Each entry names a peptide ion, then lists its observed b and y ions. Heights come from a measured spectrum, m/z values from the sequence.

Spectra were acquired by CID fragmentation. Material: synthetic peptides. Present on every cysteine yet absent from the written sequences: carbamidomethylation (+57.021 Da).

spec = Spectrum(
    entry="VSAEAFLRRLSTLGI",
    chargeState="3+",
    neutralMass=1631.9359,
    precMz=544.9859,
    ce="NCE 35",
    peakList=[(187.108, 0.04, "b2"), (189.123, 0.03, "y2"), (572.335, 0.02, "b10++"), (588.367, 0.01, "y10++"), (615.851, 0.03, "b11++"), (623.885, 0.04, "y11++"), (666.375, 0.02, "b12++"), (688.406, 0.12, "y12++"), (722.917, 0.27, "b13++"), (723.925, 1.00, "y13++"), (751.428, 0.65, "b14++"), (759.472, 0.02, "y7"), (767.441, 0.78, "y14++")]
)

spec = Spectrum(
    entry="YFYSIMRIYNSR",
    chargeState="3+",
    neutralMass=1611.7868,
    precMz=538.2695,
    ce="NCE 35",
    peakList=[(311.139, 0.11, "b2"), (404.725, 0.01, "y6++"), (470.245, 0.03, "y7++"), (474.202, 0.02, "b3"), (481.234, 0.02, "b7++"), (526.787, 0.04, "y8++"), (570.303, 0.09, "y9++"), (652.341, 1.00, "y5"), (725.369, 0.10, "y11++")]
)

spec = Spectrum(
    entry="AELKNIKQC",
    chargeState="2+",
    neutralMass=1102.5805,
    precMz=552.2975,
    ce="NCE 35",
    peakList=[(179.048, 0.07, "y1"), (201.087, 0.12, "b2"), (307.107, 0.07, "y2"), (314.171, 0.04, "b3"), (395.716, 0.10, "y6++"), (435.202, 0.28, "y3"), (442.266, 0.06, "b4"), (452.258, 1.00, "y7++"), (463.277, 0.11, "b8++"), (516.779, 0.18, "y8++"), (548.286, 0.02, "y4"), (662.329, 0.38, "y5"), (669.393, 0.19, "b6"), (790.424, 0.15, "y6"), (797.488, 0.15, "b7"), (903.508, 0.08, "y7"), (925.547, 0.10, "b8")]
)

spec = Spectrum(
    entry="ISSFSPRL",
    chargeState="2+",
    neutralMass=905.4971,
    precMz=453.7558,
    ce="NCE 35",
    peakList=[(201.123, 0.32, "b2"), (288.203, 0.03, "y2"), (353.698, 0.11, "y6++"), (385.256, 0.16, "y3"), (388.208, 0.08, "b7++"), (397.214, 0.05, "y7++"), (435.224, 1.00, "b4"), (472.288, 0.34, "y4"), (619.356, 0.21, "y5"), (706.388, 0.92, "y6"), (775.410, 0.08, "b7"), (793.420, 0.21, "y7")]
)

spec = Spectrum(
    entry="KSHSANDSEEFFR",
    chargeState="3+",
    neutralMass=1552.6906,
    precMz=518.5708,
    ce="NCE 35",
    peakList=[(175.119, 0.09, "y1"), (216.134, 0.02, "b2"), (235.132, 0.04, "y3++"), (256.135, 0.03, "b5++"), (299.653, 0.03, "y4++"), (313.156, 0.06, "b6++"), (322.187, 0.16, "y2"), (353.193, 0.13, "b3"), (364.174, 0.03, "y5++"), (370.670, 0.38, "b7++"), (407.690, 0.04, "y6++"), (414.186, 0.29, "b8++"), (440.225, 0.11, "b4"), (465.204, 0.15, "y7++"), (469.256, 0.70, "y3"), (478.707, 0.54, "b9++"), (511.262, 0.10, "b5"), (522.225, 0.01, "y8++"), (543.228, 0.31, "b10++"), (557.744, 0.04, "y9++"), (598.298, 1.00, "y4"), (601.260, 0.11, "y10++"), (616.763, 0.11, "b11++"), (625.305, 0.11, "b6"), (669.789, 0.08, "y11++"), (690.297, 0.09, "b12++"), (713.305, 0.12, "y12++"), (727.341, 0.39, "y5"), (740.332, 0.10, "b7"), (814.373, 0.21, "y6"), (827.364, 0.06, "b8"), (929.400, 0.04, "y7"), (956.407, 0.03, "b9"), (1043.443, 0.02, "y8")]
)